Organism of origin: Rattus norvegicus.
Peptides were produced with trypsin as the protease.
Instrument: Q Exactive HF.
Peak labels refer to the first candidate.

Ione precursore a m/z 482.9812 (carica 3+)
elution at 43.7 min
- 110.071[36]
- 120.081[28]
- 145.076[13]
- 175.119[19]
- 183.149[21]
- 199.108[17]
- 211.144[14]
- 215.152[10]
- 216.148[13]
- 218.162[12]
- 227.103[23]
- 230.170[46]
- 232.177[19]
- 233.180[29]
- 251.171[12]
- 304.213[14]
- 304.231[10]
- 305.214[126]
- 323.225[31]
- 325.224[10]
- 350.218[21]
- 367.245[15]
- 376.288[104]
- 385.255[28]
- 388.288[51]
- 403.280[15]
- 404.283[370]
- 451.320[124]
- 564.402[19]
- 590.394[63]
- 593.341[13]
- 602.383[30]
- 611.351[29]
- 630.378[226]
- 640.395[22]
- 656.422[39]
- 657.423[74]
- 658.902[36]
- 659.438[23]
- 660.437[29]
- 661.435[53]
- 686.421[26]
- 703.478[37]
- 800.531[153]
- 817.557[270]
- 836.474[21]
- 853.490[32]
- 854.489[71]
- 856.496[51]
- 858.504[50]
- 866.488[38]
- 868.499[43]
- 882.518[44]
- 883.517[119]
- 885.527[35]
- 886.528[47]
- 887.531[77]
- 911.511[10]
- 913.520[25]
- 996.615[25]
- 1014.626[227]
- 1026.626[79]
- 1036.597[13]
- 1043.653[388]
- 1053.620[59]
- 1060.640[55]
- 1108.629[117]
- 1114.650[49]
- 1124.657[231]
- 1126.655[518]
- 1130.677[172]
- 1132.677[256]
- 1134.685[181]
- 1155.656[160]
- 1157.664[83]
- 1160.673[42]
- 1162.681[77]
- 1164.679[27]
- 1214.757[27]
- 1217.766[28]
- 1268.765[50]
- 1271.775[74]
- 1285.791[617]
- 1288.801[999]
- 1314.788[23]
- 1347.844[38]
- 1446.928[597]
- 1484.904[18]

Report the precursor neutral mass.
1445.922 Da, where the mass equals 3 times (m/z − 1.00728).

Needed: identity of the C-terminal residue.
It is lysine (K).

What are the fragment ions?
451.320: y1
304.213: y2^2+
817.557: y4
1043.653: y6
404.283: b1
630.378: b3
996.615: b6
590.394: y2-NH3
703.478: y3-NH3
800.531: y4-NH3
1026.626: y6-NH3
376.288: a1
602.383: a3
1446.928: precursor
367.245: PLR internal
593.341: PEPLR internal
305.214: intact tag

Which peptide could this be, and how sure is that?
[TMTpro]-VPEPLRK[TMTpro] (confidence 90%)

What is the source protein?
Regulating synaptic membrane exocytosis protein 1 (Rims1, Q9JIR4), residues 480 to 486.